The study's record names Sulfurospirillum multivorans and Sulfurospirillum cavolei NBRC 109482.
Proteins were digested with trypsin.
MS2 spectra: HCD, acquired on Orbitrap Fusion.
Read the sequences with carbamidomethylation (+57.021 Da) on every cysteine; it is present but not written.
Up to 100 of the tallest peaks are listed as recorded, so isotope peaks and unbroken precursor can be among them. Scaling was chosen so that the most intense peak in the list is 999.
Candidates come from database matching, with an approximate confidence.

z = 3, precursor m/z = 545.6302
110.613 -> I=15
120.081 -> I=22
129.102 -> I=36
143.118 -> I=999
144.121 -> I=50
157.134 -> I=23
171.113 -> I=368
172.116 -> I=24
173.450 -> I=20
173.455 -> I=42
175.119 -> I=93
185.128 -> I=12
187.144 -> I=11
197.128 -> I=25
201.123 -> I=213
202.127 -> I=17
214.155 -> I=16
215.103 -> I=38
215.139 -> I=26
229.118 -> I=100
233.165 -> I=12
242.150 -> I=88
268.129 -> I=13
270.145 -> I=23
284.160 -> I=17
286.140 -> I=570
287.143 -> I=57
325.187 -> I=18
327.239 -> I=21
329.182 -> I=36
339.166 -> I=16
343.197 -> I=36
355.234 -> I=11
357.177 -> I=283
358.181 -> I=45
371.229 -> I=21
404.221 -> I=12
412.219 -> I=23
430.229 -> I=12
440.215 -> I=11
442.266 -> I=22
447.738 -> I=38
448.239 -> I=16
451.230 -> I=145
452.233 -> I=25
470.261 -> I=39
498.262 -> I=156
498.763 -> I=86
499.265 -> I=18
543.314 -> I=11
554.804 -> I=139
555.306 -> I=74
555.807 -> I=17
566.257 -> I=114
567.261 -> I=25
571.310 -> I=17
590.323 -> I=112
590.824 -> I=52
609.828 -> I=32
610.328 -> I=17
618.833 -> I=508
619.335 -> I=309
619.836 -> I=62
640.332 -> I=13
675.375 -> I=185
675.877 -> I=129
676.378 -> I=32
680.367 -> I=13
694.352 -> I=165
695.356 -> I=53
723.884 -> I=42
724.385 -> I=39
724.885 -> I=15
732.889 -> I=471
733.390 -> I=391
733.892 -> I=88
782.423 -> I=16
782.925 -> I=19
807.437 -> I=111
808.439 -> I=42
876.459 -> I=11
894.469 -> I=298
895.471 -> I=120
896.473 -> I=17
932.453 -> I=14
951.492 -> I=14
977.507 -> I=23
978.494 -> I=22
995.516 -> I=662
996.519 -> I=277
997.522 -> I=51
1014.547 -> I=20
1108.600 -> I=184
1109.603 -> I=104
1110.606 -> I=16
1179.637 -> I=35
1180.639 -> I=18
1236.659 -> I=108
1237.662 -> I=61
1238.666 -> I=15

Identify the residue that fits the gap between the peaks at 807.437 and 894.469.
The spacing of 87.032 matches serine (S), whose residue mass is 87.032.

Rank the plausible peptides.
AVDLGAITSLKDFER (confidence 0.99)

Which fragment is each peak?
175.119  y1
451.230  y3
566.257  y4
694.352  y5
807.437  y6
404.221  y6(2+)
894.469  y7
447.738  y7(2+)
995.516  y8
498.262  y8(2+)
1108.600  y9
554.804  y9(2+)
1179.637  y10
590.323  y10(2+)
1236.659  y11
618.833  y11(2+)
675.375  y12(2+)
732.889  y13(2+)
782.423  y14(2+)
171.113  b2
286.140  b3
339.166  y5-NH3(2+)
876.459  y7-H2O
977.507  y8-H2O
978.494  y8-NH3
609.828  y11-H2O(2+)
723.884  y13-H2O(2+)
268.129  b3-H2O
143.118  a2
157.134  internal AI-CO
185.128  internal AI
187.144  internal IT-CO
197.128  internal IT-H2O
201.123  internal SL
215.103  internal VD
215.139  internal IT
229.118  internal DL
242.150  internal LGA
343.197  internal GAIT
355.234  internal LGAI
357.177  internal DLGA
120.081  imm F
144.121  a2 M+1
172.116  b2 M+1
202.127  internal SL M+1
287.143  b3 M+1
358.181  internal DLGA M+1
448.239  y7(2+) M+1
452.233  y3 M+1
498.763  y8(2+) M+1
499.265  y8(2+) M+2
555.306  y9(2+) M+1
555.807  y9(2+) M+2
567.261  y4 M+1
590.824  y10(2+) M+1
610.328  y11-H2O(2+) M+1
619.335  y11(2+) M+1
619.836  y11(2+) M+2
675.877  y12(2+) M+1
676.378  y12(2+) M+2
695.356  y5 M+1
724.385  y13-H2O(2+) M+1
724.885  y13-H2O(2+) M+2
733.390  y13(2+) M+1
733.892  y13(2+) M+2
782.925  y14(2+) M+1
808.439  y6 M+1
895.471  y7 M+1
896.473  y7 M+2
996.519  y8 M+1
997.522  y8 M+2
1109.603  y9 M+1
1110.606  y9 M+2
1180.639  y10 M+1
1237.662  y11 M+1
1238.666  y11 M+2